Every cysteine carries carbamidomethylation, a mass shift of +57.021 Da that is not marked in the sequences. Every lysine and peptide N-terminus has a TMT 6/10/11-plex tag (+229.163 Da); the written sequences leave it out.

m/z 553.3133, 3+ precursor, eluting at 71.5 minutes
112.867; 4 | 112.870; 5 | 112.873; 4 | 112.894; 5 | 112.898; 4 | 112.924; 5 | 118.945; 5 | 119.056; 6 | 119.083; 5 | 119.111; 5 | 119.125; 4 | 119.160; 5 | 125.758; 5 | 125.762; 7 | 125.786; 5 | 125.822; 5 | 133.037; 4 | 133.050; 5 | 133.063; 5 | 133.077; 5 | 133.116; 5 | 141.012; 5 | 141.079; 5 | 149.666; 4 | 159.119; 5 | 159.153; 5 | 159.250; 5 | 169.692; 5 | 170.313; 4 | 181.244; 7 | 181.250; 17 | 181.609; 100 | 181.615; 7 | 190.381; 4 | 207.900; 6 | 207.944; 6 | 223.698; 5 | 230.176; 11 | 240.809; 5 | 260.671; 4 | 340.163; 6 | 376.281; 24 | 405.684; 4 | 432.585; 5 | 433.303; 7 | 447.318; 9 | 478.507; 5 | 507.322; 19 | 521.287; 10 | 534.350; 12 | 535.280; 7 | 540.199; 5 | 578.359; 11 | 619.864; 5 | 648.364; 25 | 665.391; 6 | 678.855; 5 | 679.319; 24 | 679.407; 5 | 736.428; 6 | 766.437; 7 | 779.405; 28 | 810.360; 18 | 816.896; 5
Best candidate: MSSLMISTAMK (99%)
Modified residues: only the fixed ones; Formula: C65[13C]8H130N14[15N]2O20S3; Precursor mass error: +9.8 ppm; Share of listed intensity explained: 22%; Cleavages seen: 8 of 10; Specificity: one end was not made by the enzyme; Residues whose order the peaks leave open: M1-S3
Fragment assignments: 779.405 = b5, 648.364 = b4, 376.281 = y1, 507.322 = y2, 578.359 = y3, 766.437 = y5, 535.280 = b3, 679.407 = y4

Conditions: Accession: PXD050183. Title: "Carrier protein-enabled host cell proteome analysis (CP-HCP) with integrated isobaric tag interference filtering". Taxonomy: Escherichia coli. Sample conditions: strain: DH5-alpha; material: cell lysate digest; medium: LB broth. Proteolytic enzyme: trypsin. Tandem mass spectra were obtained on Orbitrap Fusion by means of HCD fragmentation.